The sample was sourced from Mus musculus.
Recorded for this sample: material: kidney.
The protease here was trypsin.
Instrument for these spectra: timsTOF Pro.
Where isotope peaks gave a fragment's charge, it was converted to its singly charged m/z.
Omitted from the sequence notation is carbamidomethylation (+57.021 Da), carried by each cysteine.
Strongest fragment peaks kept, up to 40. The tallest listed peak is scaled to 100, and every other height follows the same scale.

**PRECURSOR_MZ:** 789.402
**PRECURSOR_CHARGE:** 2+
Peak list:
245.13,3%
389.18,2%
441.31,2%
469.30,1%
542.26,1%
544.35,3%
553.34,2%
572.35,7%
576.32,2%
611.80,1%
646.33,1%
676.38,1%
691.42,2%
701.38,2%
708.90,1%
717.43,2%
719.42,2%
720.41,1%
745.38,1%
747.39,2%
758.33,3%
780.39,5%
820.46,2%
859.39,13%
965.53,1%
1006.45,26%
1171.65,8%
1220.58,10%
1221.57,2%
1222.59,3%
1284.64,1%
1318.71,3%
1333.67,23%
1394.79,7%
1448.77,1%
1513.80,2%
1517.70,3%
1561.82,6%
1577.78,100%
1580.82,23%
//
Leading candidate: MLLK(hib)FTDTM(ox)TFK
Posterior probability: 90%
Modifications: hydroxyisobutyrylation on K4 and oxidation on M9
Elemental formula: C72H116N14O21S2
Calculated monoisotopic mass: 1576.7881 Da
Matched intensity: 72%
Backbone bonds with an ion: 7 of 11
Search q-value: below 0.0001
From protein: UDP-glucuronosyltransferase 1A7 (Ugt1a7, Q6ZQM8)
Assigned peaks: 245.13 b2, 441.31 int(LLK(hib)), 542.26 y4, 544.35 a4, 572.35 b4, 691.42 a5, 719.42 b5, 758.33 y6, 780.39 precursor-18^2, 820.46 b6, 859.39 y7, 1006.45 y8, 1220.58 y9, 1284.64 b10, 1333.67 y10, 1577.78 precursor